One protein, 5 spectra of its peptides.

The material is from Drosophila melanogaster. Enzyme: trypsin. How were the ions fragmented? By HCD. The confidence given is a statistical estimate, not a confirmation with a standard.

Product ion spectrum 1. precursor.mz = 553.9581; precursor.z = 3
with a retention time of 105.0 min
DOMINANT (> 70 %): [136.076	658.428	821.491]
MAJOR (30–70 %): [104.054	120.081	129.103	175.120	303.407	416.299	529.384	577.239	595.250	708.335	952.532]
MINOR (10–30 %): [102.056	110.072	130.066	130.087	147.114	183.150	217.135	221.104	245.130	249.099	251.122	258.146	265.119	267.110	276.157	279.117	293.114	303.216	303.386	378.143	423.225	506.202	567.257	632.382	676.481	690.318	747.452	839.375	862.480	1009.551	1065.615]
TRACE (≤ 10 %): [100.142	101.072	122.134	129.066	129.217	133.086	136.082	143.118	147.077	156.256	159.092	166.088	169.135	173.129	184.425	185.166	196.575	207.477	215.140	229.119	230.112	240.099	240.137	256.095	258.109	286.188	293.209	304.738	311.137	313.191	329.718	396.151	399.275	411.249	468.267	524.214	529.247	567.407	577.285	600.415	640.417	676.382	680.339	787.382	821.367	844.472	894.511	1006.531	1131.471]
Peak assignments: 175.12 is y(1) | 303.22 is y(2) | 416.30 is y(3) | 529.38 is y(4) | 658.43 is y(5) | 329.72 is y(5) 2+ | 821.49 is y(6) | 411.25 is y(6) 2+ | 952.53 is y(7) | 1065.62 is y(8) | 267.11 is b(2) | 396.15 is b(3) | 524.21 is b(4) | 595.25 is b(5) | 708.34 is b(6) | 839.38 is b(7) | 286.19 is y(2)-NH3 | 399.28 is y(3)-NH3 | 640.42 is y(5)-H2O | 249.10 is b(2)-H2O | 378.14 is b(3)-H2O | 506.20 is b(4)-H2O | 577.24 is b(5)-H2O | 690.32 is b(6)-H2O | 821.37 is b(7)-H2O | 102.06 is a(1) | 567.26 is a(5) | 680.34 is a(6) | 240.10 is internal EQ-H2O | 258.11 is internal EQ | 265.12 is internal YE-CO | 293.11 is internal YE | 313.19 is internal QAL | 101.07 is imm. Q | 104.05 is imm. M | 110.07 is imm. H | 136.08 is imm. Y
First choice: EHEQALMYEILKR
Confidence: 0.99
Also possible: n/a

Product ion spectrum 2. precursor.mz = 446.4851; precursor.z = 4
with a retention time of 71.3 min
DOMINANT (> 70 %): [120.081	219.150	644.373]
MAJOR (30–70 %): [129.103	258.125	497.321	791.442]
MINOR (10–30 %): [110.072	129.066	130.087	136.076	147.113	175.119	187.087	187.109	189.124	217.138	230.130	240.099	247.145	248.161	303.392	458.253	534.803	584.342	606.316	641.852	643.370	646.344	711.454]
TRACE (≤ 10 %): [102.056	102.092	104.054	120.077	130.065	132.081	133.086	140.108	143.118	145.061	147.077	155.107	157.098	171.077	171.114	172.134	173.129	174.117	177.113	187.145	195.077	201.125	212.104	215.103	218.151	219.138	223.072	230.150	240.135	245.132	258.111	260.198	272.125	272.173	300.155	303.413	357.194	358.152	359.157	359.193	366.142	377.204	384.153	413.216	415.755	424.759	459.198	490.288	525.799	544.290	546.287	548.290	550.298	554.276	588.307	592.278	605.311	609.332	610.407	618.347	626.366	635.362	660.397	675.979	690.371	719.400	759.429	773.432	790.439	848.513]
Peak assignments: 175.12 is y(1) | 272.17 is y(2) | 497.32 is y(4) | 610.41 is y(5) | 711.45 is y(6) | 848.51 is y(7) | 424.76 is y(7) 2+ | 534.80 is y(9) 2+ | 584.34 is y(10) 2+ | 641.85 is y(11) 2+ | 258.11 is b(2) | 415.76 is y(7)-H2O 2+ | 525.80 is y(9)-H2O 2+ | 240.10 is b(2)-H2O | 384.15 is b(4)-H2O | 102.06 is a(1) | 110.07 is imm. H | 136.08 is imm. Y
First choice: EQSGVDVGYHTIPKPR
Confidence: 0.99
Also possible: n/a

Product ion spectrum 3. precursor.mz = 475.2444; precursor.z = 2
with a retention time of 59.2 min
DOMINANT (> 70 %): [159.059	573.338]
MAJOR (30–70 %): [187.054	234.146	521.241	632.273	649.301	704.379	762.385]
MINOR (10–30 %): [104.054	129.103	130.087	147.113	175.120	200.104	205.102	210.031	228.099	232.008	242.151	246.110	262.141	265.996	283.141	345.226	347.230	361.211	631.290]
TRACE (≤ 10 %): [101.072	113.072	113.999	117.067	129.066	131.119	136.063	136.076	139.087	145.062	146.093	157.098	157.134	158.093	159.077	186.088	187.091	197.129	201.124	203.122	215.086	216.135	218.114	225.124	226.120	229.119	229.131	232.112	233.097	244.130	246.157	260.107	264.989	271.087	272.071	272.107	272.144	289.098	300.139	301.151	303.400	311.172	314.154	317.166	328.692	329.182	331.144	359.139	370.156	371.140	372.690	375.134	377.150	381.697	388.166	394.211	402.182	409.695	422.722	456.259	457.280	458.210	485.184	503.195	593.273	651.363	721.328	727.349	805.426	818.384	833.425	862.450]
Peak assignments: 175.12 is y(1) | 246.16 is y(2) | 345.23 is y(3) | 573.34 is y(5) | 704.38 is y(6) | 805.43 is y(7) | 862.45 is y(8) | 145.06 is b(2) | 246.11 is b(3) | 377.15 is b(4) | 158.09 is y(1)-NH3 | 229.13 is y(2)-NH3 | 456.26 is y(4)-H2O | 394.21 is y(7)-H2O 2+ | 422.72 is y(8)-H2O 2+ | 228.10 is b(3)-H2O | 359.14 is b(4)-H2O | 458.21 is b(5)-H2O | 117.07 is a(2) | 218.11 is a(3) | 104.05 is imm. M
First choice: SGTMVEVAR
Confidence: 0.99
Also possible: n/a

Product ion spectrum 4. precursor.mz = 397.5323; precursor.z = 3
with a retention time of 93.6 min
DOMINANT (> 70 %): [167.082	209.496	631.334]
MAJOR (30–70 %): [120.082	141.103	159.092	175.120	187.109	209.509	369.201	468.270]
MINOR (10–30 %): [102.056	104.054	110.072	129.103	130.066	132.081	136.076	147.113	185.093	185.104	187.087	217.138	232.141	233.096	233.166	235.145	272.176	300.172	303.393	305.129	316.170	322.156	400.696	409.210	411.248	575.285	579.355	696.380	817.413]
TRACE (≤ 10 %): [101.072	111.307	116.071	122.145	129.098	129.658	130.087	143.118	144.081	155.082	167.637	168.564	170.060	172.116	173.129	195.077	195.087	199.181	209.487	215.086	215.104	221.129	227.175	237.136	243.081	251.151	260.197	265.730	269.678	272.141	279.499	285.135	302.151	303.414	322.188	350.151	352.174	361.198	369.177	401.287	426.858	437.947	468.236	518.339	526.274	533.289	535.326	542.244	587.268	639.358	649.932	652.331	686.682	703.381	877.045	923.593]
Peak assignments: 175.12 is y(1) | 232.14 is y(2) | 369.20 is y(3) | 185.10 is y(3) 2+ | 468.27 is y(4) | 631.33 is y(5) | 316.17 is y(5) 2+ | 817.41 is y(6) | 409.21 is y(6) 2+ | 352.17 is y(3)-NH3 | 400.70 is y(6)-NH3 2+ | 243.08 is b(2)-H2O | 542.24 is b(4)-H2O | 102.06 is a(1) | 233.10 is a(2) | 104.05 is imm. M | 110.07 is imm. H | 136.08 is imm. Y | 159.09 is imm. W
First choice: EMLWYVHGR
Confidence: 0.99
Also possible: n/a

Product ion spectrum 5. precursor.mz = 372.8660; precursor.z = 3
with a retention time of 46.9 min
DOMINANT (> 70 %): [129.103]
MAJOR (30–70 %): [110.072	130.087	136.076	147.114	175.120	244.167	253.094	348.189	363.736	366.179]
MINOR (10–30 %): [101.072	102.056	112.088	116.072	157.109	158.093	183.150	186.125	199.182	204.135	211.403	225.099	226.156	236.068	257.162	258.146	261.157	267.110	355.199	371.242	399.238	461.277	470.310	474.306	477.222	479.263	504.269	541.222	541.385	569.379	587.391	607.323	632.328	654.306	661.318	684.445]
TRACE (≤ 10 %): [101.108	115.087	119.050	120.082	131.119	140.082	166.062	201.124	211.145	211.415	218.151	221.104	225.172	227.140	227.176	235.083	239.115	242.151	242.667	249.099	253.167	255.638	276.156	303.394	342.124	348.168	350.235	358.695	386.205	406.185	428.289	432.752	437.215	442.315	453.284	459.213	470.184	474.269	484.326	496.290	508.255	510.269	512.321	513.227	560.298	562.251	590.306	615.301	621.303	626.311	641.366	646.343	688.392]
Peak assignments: 147.11 is y(1) | 244.17 is y(2) | 510.27 is y(4) | 255.64 is y(4) 2+ | 432.75 is y(7) 2+ | 253.09 is b(2) | 366.18 is b(3) | 479.26 is b(4) | 607.32 is b(5) | 437.22 is b(7) 2+ | 129.10 is y(1)-H2O | 130.09 is y(1)-NH3 | 226.16 is y(2)-H2O | 227.14 is y(2)-NH3 | 355.20 is y(3)-H2O | 621.30 is y(5)-NH3 | 235.08 is b(2)-H2O | 348.17 is b(3)-H2O | 225.10 is a(2) | 508.26 is internal LQHE | 101.07 is imm. Q | 101.11 is imm. K | 102.06 is imm. E | 110.07 is imm. H
First choice: DHLLQHEPK
Confidence: 0.99
Also possible: n/a

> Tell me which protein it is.
GH08048p (Dmel\CG1774, Q9V9W4).

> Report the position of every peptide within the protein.
SGTMVEVAR (58-66), EQSGVDVGYHTIPKPR (70-85), DHLLQHEPK (86-94), EHEQALMYEILKR (279-291), EMLWYVHGR (435-443).

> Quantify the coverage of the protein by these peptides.
They cover 12% of the protein, 56 of its 472 residues.